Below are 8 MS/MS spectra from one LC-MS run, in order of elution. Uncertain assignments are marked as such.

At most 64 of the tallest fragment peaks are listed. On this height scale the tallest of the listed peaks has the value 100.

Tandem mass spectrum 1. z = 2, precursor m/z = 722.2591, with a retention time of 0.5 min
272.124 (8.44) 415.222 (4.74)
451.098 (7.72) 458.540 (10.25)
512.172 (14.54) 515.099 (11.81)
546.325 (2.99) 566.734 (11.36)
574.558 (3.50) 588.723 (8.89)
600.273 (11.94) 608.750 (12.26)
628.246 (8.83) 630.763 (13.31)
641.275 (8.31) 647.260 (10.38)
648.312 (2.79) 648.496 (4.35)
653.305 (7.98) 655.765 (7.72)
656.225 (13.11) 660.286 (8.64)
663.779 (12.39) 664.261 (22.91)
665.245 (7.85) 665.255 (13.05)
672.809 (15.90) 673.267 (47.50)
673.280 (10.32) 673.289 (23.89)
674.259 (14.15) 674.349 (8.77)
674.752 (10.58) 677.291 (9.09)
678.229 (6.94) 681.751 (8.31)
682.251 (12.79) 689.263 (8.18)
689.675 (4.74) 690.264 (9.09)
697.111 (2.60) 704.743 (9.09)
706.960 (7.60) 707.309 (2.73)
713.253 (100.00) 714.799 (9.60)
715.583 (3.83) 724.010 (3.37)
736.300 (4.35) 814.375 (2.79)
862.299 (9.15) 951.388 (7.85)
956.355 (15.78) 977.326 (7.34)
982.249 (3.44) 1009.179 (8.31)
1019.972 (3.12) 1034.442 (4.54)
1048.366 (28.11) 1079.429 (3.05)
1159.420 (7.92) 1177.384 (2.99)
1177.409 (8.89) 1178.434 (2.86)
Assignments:
- 512.17: y4-CH4SO
- 608.75: y11-H3PO4 2+
- 665.26: b6-H2O
- 673.27: parent-H3PO4 2+
- 690.26: parent-CH4SO 2+
- 713.25: parent-H2O 2+
- 736.30: b7-H2O
- 862.30: y7
- 977.33: y8
- 1048.37: y9
- 1079.43: y10-H3PO4
- 1159.42: y10-H2O
- 1177.41: y10
Proposed peptides:
#1 EHEADTANM[Oxidation]S[Phospho]DK (65%)
#2 EHEADT[Phospho]ANM[Oxidation]SDK (25%)
The doubt is over which residue is modified.
Organism: Homo sapiens

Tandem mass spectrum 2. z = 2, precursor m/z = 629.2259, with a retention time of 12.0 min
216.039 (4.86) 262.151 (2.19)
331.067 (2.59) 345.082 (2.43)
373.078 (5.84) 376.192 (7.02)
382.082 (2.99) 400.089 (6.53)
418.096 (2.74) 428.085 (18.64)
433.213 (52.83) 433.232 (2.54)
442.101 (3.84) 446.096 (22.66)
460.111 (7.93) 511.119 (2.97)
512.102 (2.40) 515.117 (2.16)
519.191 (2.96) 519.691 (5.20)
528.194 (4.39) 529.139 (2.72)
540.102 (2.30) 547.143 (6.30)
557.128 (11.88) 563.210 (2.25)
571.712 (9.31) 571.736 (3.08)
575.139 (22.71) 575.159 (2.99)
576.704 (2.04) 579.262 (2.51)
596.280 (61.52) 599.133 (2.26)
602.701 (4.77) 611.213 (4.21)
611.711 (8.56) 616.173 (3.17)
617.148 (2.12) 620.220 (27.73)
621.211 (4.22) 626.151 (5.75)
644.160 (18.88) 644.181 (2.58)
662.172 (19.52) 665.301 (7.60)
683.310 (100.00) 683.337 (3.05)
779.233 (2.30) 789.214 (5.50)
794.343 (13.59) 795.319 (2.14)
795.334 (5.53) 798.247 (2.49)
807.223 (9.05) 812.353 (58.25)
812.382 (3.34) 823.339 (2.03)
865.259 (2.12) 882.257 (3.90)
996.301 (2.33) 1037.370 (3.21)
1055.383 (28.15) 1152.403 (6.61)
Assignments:
- 262.15: y2
- 331.07: internal-SY[Phospho]
- 373.08: internal-Y[Phospho]E
- 376.19: y3
- 428.09: b3-H2O
- 433.21: y4
- 442.10: internal-SY[Phospho]E-H2O
- 446.10: b3
- 460.11: internal-SY[Phospho]E
- 519.19: y8-H2O 2+
- 528.19: y8 2+
- 547.14: a4
- 557.13: b4-H2O
- 571.71: y9 2+
- 575.14: b4
- 596.28: y5
- 620.22: parent-H2O 2+
- 644.16: b5-H2O
- 662.17: b5
- 665.30: y6-H2O
- 683.31: y6
- 794.34: y7-H2O
- 795.33: y7-NH3
- 807.22: b6-H2O
- 812.35: y7
- 882.26: b7
- 996.30: b8
- 1037.37: y8-H2O
- 1055.38: y8
Proposed peptides:
#1 DSY[Phospho]ESYGNSR (99%)
Molecular formula: C48H69N14O24P | Residues the ladder does not order: S9-R10

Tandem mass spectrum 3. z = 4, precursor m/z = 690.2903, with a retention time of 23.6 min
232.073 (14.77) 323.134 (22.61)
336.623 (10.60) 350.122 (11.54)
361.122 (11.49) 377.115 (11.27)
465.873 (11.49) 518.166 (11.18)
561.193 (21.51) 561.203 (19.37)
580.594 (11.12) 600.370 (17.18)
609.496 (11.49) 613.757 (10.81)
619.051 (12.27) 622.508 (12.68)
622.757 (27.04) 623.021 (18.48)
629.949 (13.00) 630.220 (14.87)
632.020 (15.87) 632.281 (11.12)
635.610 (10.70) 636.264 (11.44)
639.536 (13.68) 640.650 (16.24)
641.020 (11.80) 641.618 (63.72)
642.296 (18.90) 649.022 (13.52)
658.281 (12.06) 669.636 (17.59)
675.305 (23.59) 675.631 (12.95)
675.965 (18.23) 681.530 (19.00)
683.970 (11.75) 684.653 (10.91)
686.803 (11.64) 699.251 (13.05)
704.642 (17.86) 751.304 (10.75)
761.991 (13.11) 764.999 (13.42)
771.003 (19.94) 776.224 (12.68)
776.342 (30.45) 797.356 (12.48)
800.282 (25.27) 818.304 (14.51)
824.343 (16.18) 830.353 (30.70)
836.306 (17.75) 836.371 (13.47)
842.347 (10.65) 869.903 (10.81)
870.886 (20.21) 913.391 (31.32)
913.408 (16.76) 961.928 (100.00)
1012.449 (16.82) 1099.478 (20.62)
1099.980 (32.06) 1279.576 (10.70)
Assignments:
- 377.12: internal-C[Carbamidomethyl]ES
- 561.19: b5
- 600.37: y5
- 622.51: y21 4+
- 622.76: y21 4+ 13C
- 630.22: b6-H2O
- 641.62: y16 3+
- 675.31: y17 3+
- 776.34: y20 3+
- 818.30: b8-H2O
- 836.31: b8
- 913.39: y15 2+
- 961.93: y16 2+
- 1012.45: y17 2+
- 1099.48: y19 2+
- 1099.98: y19 2+ 13C
- 1279.58: y10
Proposed peptides:
#1 EAAC[Carbamidomethyl]ESSTPSWASDHNY[Phospho]NAVKPEK (90%)
Molecular formula: C113H169N32O45PS | Organism: Homo sapiens | Residues the ladder does not order: E1-A3, S10-D14, H15-A19, V20-K24

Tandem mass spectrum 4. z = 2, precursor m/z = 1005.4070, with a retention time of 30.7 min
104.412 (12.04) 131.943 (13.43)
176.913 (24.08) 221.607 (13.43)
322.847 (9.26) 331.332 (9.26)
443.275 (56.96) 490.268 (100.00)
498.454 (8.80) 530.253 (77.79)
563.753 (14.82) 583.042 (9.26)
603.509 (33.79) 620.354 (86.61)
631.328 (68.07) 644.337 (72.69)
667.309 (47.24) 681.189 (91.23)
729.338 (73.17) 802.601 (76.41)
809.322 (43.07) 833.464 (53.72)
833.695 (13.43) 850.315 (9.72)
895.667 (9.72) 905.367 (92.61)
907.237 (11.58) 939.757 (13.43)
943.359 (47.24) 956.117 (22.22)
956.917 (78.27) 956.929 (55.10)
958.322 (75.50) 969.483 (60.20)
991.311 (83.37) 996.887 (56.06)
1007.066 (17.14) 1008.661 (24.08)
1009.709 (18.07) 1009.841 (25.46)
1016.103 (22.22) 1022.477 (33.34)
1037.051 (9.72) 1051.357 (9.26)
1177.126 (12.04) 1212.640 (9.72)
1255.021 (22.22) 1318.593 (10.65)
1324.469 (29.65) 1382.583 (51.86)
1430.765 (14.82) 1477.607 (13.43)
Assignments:
- 490.27: y4
- 530.25: b6
- 644.34: y6
- 943.36: b9-H3PO4
- 969.48: y9
- 996.89: parent-NH3 2+
- 1382.58: y12-H3PO4
Proposed peptides:
#1 SNSGLATY[Phospho]S[Phospho]PPMGPVSER (45%)
#2 SNSGLAT[Phospho]YS[Phospho]PPMGPVSER (10%)
#3 other (45%)
The doubt is over which residue is modified.

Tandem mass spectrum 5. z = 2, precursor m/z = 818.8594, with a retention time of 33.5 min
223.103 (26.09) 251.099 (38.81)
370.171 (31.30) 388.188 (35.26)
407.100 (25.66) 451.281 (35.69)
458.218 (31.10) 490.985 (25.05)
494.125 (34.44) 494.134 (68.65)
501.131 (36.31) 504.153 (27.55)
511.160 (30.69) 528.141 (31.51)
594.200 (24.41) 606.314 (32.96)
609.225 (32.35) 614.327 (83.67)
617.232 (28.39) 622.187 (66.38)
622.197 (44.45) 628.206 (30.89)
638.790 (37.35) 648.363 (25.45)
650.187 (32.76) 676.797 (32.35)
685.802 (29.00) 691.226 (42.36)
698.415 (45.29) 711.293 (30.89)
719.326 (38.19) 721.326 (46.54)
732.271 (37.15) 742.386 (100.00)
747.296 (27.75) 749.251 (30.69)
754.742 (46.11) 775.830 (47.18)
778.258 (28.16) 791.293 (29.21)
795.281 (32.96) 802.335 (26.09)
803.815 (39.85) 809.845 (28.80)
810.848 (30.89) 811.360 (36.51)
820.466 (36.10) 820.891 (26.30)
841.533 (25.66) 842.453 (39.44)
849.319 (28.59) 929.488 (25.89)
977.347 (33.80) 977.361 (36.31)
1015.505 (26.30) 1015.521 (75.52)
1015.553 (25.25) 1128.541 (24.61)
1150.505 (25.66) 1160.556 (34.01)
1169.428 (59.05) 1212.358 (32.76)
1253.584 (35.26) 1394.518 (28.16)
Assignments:
- 251.10: b2
- 494.13: b3
- 614.33: y4
- 622.19: b4
- 742.39: y5
- 809.85: parent-H2O 2+
- 1015.52: y8
- 1169.43: b9-NH3
Proposed peptides:
#1 SYY[Phospho]QSSVQYLYR (80%)
#2 SY[Phospho]YQSSVQYLYR (5%)
The doubt is over which residue is modified.
Organism: Homo sapiens

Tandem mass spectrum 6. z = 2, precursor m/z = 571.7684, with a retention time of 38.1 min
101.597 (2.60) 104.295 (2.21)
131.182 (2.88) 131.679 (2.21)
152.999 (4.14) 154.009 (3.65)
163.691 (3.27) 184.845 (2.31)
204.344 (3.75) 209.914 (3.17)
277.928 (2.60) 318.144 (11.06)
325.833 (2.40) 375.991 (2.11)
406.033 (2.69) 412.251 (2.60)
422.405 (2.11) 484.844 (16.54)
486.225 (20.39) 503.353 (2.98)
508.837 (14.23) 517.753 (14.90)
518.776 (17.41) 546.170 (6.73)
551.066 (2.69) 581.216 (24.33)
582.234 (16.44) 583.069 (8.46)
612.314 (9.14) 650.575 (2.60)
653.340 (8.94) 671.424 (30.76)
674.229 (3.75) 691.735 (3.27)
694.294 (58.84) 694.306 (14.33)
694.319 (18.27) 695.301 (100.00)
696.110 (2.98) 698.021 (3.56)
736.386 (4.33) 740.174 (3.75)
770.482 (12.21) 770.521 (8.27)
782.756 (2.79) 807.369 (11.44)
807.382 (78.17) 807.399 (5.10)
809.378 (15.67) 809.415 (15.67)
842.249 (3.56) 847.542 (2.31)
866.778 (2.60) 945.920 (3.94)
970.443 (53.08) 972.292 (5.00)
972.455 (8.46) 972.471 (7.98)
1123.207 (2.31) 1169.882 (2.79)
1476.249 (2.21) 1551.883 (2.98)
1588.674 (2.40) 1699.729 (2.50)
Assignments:
- 318.14: b3-H2O
- 581.22: y3
- 694.29: y4
- 807.38: y5
- 970.44: y6
Proposed peptides:
#1 TAYLLY[Phospho]YR (55%)
#2 TAYLLYY[Phospho]R (45%)
The doubt is over which residue is modified.
Organism: Homo sapiens

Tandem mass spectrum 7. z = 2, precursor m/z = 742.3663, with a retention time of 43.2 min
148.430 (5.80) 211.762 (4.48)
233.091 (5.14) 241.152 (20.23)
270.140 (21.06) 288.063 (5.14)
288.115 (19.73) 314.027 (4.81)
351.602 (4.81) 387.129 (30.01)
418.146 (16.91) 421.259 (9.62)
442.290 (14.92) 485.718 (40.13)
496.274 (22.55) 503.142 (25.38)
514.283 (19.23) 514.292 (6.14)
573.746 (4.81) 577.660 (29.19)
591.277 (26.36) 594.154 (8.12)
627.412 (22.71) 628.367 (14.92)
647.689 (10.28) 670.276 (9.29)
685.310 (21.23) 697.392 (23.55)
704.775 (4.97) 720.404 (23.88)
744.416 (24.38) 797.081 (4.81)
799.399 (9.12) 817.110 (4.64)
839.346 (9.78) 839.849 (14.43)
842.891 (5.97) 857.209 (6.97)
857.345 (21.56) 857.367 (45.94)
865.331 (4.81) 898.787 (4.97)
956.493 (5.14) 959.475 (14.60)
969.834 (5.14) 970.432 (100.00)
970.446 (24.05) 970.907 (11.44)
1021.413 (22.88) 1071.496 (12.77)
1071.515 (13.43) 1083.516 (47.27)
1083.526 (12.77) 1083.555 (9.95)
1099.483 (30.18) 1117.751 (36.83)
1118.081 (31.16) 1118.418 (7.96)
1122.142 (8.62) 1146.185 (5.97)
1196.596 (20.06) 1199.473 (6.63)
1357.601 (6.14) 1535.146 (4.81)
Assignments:
- 288.12: b3
- 418.15: y2
- 485.72: y7 2+
- 496.27: b5-H2O
- 514.28: b5
- 839.35: y6-H2O
- 857.35: y6
- 970.45: y7
- 1083.53: y8
- 1196.60: y9
Proposed peptides:
#1 DTALLLDPNIY[Phospho]R (90%)
Molecular formula: C63H103N16O23P | Organism: Homo sapiens | Residues the ladder does not order: D1-A3, D7-I10, Y11-R12

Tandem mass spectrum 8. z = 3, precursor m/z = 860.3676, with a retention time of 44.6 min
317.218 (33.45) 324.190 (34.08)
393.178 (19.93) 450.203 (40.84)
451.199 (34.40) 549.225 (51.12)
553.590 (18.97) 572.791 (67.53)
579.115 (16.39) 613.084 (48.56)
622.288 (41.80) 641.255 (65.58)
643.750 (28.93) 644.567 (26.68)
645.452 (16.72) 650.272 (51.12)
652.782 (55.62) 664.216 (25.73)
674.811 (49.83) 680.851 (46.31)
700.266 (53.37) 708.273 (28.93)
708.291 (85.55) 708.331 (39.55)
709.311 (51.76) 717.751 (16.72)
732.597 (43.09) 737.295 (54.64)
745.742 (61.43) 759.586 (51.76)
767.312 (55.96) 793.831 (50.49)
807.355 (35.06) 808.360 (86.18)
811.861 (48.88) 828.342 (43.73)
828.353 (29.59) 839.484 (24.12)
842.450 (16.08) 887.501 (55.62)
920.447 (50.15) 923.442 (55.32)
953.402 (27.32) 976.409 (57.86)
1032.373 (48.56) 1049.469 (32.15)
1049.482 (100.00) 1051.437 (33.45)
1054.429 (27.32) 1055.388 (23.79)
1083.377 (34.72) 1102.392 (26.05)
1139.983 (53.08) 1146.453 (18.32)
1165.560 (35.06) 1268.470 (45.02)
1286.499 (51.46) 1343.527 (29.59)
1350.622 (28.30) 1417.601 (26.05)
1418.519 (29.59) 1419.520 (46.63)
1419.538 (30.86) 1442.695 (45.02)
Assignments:
- 393.18: y3
- 450.20: y4
- 572.79: y10-H2O 2+
- 708.29: y6
- 807.36: y7
- 920.45: y8
- 976.41: y16 2+
- 1049.48: y9
- 1268.47: b11-H2O
- 1286.50: b11
- 1350.62: y12
Proposed peptides:
#1 SVDPTQTEY[Phospho]QGMIEIVEEGDMK (80%)
#2 other (20%)

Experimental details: Source species: Homo sapiens. Experimental condition: strain: HEK293T; material: cell lysate; extract: TiO2 phosphopeptide enrichment. Cleaved with trypsin.